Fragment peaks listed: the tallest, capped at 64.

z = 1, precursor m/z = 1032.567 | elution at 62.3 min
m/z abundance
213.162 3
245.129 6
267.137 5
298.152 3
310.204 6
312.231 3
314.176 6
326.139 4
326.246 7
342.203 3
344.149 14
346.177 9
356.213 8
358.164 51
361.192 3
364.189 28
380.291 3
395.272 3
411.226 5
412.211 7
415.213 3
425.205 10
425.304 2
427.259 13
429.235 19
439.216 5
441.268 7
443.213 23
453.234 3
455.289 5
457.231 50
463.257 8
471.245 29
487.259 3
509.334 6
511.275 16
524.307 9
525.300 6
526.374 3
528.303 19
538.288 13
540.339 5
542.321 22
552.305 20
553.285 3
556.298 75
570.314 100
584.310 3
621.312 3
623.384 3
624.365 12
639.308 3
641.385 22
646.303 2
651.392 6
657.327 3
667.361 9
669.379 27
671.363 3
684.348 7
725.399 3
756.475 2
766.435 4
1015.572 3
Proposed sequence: VLIEDVPFT
Estimated probability: 0.99
Lower-ranked matches: none in contention
Calculated monoisotopic mass: 1031.5539 Da | Intensity explained: 54% | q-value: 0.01 | Protein match: Ribonuclease kappa (RNASEK, Q6P5S7) | Residues: 78-86 | Order taken from the database: V1-L2, F8-T9
Peak assignments: y2 +FT at 267.137, y3 +P at 364.189, y4 +V at 463.257, b2 +VL at 213.162, b3 +I at 326.246, b4 +E at 455.289, b5 +D at 570.314, b6 +V at 669.379, b7 +P at 766.435, y3-18 at 346.177, b5-18 at 552.305, b6-18 at 651.392, a5 at 542.321, a6 at 641.385, internal-EDV-18 at 326.139, internal-EDV at 344.149, internal-IED at 358.164, internal-IEDV at 457.231, internal-LIED at 471.245

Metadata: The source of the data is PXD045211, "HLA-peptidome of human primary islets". The sample was prepared from Homo sapiens. Experimental condition: material: pancreatic islets; clinical group: non-diabetic donor; treatment: none (untreated); extract: HLA class I-bound peptides (W6/32 immunoprecipitation). No protease digestion was performed before the peptides were measured. The instrument used was timsTOF SCP.